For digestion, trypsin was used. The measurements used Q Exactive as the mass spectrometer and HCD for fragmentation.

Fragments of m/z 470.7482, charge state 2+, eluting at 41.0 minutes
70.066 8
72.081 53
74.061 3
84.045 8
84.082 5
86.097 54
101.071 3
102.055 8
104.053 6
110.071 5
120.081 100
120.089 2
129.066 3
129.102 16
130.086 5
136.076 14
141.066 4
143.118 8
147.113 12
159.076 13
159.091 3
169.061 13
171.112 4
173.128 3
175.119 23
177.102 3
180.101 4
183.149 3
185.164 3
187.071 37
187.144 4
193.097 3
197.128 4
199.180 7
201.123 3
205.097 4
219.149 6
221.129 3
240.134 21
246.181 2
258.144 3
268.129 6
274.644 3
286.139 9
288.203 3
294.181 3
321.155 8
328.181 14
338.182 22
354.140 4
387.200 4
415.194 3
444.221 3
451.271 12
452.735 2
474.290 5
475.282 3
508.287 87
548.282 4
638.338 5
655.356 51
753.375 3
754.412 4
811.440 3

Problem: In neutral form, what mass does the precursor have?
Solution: Multiplying (m/z − 1.00728) by 2 gives a neutral mass of 939.482 Da.

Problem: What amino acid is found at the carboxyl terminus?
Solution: R, that is, arginine.

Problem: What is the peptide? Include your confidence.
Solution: EGVFGLYR (firm)

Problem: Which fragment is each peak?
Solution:
immonium F 120.08
y4+ 508.29
immonium L/I 86.10
immonium V 72.08
y5+ 655.36
b2+ 187.07
y1+ 175.12
y2+ 338.18
y5++ 328.18
immonium Y 136.08
b2-H2O+ 169.06
a2+ 159.08
y3+ 451.27
b3+ 286.14
immonium E-H2O 84.05
y2-NH3+ 321.16
a1+ 102.06
GL-CO internal 143.12
b3-H2O+ 268.13
GL internal 171.11
FG internal 205.10
a3+ 258.14
b4-H2O+ 415.19
y7+ 811.44
FG-CO internal 177.10

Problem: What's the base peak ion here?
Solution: Peak at m/z 120.081, assigned immonium F: the immonium ion of phenylalanine.

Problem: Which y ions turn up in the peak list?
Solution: y1, y2, y3, y4, y5 and y7.

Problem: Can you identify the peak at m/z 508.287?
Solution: m/z: 508.287 | Ion: y4+ | Description: the last 4 residues (GLYR), charge 1+

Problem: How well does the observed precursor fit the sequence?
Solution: The computed m/z is 470.7480; the error is therefore +0.5 ppm.